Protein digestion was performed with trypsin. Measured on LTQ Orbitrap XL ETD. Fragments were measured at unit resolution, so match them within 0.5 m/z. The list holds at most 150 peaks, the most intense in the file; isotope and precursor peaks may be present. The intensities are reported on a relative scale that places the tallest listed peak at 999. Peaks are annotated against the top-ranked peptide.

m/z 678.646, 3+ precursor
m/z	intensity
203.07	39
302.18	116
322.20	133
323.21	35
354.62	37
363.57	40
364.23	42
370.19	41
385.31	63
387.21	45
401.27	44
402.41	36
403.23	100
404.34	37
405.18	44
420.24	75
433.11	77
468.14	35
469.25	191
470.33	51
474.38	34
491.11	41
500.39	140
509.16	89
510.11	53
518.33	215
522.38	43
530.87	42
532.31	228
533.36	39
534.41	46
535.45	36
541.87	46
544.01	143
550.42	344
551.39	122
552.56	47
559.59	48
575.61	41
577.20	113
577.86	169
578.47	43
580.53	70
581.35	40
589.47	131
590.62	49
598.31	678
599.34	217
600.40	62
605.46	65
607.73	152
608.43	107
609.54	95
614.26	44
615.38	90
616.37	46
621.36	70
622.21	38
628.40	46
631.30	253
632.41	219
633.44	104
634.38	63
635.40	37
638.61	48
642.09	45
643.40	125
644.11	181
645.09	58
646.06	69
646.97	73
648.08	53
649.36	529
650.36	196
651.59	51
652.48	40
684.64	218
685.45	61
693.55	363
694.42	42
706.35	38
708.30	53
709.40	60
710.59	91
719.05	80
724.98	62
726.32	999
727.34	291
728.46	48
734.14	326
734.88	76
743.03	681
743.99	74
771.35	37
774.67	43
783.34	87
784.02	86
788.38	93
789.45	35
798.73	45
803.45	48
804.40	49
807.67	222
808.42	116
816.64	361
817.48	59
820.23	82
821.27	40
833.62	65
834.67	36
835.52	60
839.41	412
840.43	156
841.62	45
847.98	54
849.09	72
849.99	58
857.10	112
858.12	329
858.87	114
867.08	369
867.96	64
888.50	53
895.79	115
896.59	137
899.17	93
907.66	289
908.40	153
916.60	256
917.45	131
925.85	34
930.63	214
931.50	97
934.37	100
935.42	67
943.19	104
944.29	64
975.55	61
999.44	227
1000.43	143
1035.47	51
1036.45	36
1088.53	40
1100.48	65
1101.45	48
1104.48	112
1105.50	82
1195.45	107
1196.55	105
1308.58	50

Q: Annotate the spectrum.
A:
322.20 → y2
469.25 → y3
598.31 → y4
726.32 → y5
839.41 → y6
999.44 → y7
500.39 → y7++
1100.48 → y8
607.73 → y9++
693.55 → y11++
743.03 → y12++
816.64 → y13++
867.08 → y14++
916.60 → y15++
203.07 → b2
302.18 → b3
403.23 → b4
649.36 → b6
706.35 → b7
934.37 → b9
1035.47 → b10
518.33 → b10++
1195.45 → b11
1308.58 → b12
783.34 → b14++
857.10 → b15++
930.63 → b16++
708.30 → y5-H2O
858.12 → y14-H2O++
532.31 → b5-H2O
631.30 → b6-H2O
589.47 → b11-H2O++
550.42 → b5 or y8++
404.34 → b4 13C
470.33 → y3 13C
533.36 → b5-H2O 13C
599.34 → y4 13C
650.36 → b6 13C
727.34 → y5 13C
840.43 → y6 13C
935.42 → b9 13C
1000.43 → y7 13C
1036.45 → b10 13C
1101.45 → y8 13C

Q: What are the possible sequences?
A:
1. MAVTFVGNNTC(+57.02)IQEM(+15.99)FR - almost certain, 99%

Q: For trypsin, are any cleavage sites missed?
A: It has none.